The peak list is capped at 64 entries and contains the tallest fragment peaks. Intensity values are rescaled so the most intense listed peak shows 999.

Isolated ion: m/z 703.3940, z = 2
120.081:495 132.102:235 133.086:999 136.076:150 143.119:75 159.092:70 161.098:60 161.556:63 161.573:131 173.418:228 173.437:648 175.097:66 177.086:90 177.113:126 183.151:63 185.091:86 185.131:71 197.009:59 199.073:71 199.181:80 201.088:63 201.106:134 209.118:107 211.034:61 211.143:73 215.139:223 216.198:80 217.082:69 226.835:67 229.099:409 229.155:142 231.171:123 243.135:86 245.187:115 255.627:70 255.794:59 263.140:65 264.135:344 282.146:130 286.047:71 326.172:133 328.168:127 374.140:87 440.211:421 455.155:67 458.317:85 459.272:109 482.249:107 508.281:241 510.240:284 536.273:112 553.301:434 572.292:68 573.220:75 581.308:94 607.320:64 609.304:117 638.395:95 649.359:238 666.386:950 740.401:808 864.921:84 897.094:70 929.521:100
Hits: {"NPLDLLPPSPMVL": "high, 99%"}
PTMs: none
Theoretical neutral mass: 1404.7687 Da
Explained intensity: 41%
Bonds covered: 6 of 12
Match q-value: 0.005
Matched peaks: 132.10 y1 | 231.17 y2 | 459.27 y4 | 740.40 y7 | 440.21 b4 | 553.30 b5 | 666.39 b6 | 536.27 b5-NH3 | 649.36 b6-NH3 | 929.52 b9-H2O | 264.14 internal PPS-H2O | 282.15 internal PPS | 326.17 internal PLD | 328.17 internal PMV | 510.24 internal PPSPM | 609.30 internal PPSPMV

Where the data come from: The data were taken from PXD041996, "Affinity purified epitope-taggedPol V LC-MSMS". The sample under study is from Arabidopsis thaliana. Experimental condition: strain: T87 cell line; material: cultured cells; genotype: stably expressing 3xFLAG-10xHis-NRPE1 and GFP; extract: anti-FLAG affinity purified Pol V complex; medium: JPL3 medium. Proteins were subjected to digestion with trypsin. The spectra come from Q Exactive, and fragmentation was by HCD.